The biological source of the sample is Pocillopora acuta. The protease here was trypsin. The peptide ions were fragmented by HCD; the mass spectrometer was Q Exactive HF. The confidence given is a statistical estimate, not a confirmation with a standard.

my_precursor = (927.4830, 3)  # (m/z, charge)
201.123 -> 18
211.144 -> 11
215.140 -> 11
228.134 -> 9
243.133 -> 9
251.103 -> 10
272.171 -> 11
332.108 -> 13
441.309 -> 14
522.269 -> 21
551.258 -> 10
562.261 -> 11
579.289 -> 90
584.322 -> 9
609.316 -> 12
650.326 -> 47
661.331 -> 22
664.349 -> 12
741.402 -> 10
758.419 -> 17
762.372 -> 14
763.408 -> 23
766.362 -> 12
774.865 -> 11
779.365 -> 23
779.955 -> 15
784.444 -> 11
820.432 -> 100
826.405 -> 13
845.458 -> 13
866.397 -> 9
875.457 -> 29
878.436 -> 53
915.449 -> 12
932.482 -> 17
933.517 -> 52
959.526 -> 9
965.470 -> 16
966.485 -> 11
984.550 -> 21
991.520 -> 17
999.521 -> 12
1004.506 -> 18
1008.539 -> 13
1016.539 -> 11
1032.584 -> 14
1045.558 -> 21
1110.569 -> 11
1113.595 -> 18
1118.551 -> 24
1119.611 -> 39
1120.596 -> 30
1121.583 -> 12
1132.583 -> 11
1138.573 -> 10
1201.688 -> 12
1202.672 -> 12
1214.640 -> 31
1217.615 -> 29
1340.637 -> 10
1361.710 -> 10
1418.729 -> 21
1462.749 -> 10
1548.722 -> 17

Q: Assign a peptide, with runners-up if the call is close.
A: KGNFDVTIENVTDDISVLGIAGPYSR (0.90)

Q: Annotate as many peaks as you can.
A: y4 (522.269) | y5 (579.289) | y6 (650.326) | y7 (763.408) | y8 (820.432) | y9 (933.517) | y10 (1032.584) | y11 (1119.611) | y14 (1462.749) | b5 (562.261) | b6 (661.331) | b7 (762.372) | b8 (875.457) | b9 (1004.506) | b10 (1118.551) | b11 (1217.615) | b11++ (609.316) | b14 (1548.722) | b14++ (774.865) | b10-NH3++ (551.258) | b16-NH3++ (866.397) | b17-H2O++ (915.449) | a3 (272.171) | VT internal (201.123) | TI internal (215.140) | IE internal (243.133) | YS internal (251.103) | TDD internal (332.108)

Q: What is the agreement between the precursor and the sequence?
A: The computed m/z is 927.4749; the error is therefore +8.7 ppm.

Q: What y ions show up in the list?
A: y4, y5, y6, y7, y8, y9, y10, y11 and y14.

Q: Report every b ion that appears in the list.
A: b5, b6, b7, b8, b9, b10, b11 and b14.

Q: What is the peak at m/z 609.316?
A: That's b11++ at m/z 609.316, in other words the first 11 residues (KGNFDVTIENV), charge 2+.